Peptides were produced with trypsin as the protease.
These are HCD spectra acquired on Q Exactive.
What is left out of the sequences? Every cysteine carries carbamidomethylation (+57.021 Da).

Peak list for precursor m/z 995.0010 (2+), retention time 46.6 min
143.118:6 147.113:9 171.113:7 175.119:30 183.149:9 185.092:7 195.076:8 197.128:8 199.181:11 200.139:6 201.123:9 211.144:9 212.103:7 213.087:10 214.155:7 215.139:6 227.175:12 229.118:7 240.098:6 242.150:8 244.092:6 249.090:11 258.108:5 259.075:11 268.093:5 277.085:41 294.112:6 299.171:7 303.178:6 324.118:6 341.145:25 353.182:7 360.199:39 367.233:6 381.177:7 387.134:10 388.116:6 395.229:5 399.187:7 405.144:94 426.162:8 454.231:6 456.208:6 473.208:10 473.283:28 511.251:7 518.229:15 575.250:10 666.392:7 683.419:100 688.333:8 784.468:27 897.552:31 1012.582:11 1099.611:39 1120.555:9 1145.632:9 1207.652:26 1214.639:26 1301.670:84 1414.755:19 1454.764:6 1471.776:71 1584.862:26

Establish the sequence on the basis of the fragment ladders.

With m/z 995.0010 and charge 2+, the precursor has a neutral mass of 1987.987 Da.

y ions read from the C-terminal end; the starting point is water plus a proton (19.018):
y1 175.119: +156.101 = R
y2 303.178: +128.059 = Q
y3 360.199: +57.021 = G
y4 473.283: +113.084 = L/I
y6 683.419: +210.136 = maybe L/I + P; order not shown
y7 784.468: +101.049 = T
y8 897.552: +113.084 = L/I
y9 1012.582: +115.030 = D
y10 1099.611: +87.029 = S
y11 1214.639: +115.028 = D
y12 1301.670: +87.031 = S
y13 1414.755: +113.085 = L/I
y14 1471.776: +57.021 = G
y15 1584.862: +113.086 = L/I
How far from the last y ion to MH+? 404.13 = a stretch of undetermined residues

Here is the b series, read from the N-terminus and starting from a proton (1.007):
b2 277.085: +276.078 = maybe E + M(+15.99); order not shown
b3 405.144: +128.059 = Q
b4 518.229: +113.085 = L/I
b5 575.250: +57.021 = G
b6 688.333: +113.083 = L/I

Putting the steps together: [276.078]QLGLSDSDLT[210.136]LGQR. This is not a full sequence. I and L are not distinguished.

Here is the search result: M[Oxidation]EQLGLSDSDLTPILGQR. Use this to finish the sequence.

- M[Oxidation]E: calculated 276.078, observed 276.078
- PI: calculated 210.137, observed 210.136
Whole peptide: calculated 1987.988 Da, measured 1987.987.

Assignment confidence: confident, 99%
Interpreted peaks: 175.119: y_1, 303.178: y_2, 360.199: y_3, 473.283: y_4, 683.419: y_6, 784.468: y_7, 897.552: y_8, 1012.582: y_9, 1099.611: y_10, 1214.639: y_11, 1301.670: y_12, 1414.755: y_13, 1471.776: y_14, 1584.862: y_15, 277.085: b_2, 405.144: b_3, 518.229: b_4, 575.250: b_5, 688.333: b_6, 666.392: y_6-NH3, 213.087: b_2-CH4SO, 259.075: b_2-H2O, 341.145: b_3-CH4SO, 387.134: b_3-H2O, 388.116: b_3-NH3, 454.231: b_4-CH4SO, 511.251: b_5-CH4SO, 249.090: a_2, 143.118: internal-LG-CO, 171.113: internal-LG, 183.149: internal-PI-CO, 197.128: internal-LT-H2O, 199.181: internal-IL-CO, 201.123: internal-LS, 211.144: internal-PI, 214.155: internal-QL-CO, 215.139: internal-LT, 227.175: internal-IL, 229.118: internal-DL, 240.098: internal-EQ-H2O, 242.150: internal-QL, 258.108: internal-EQ, 299.171: internal-QLG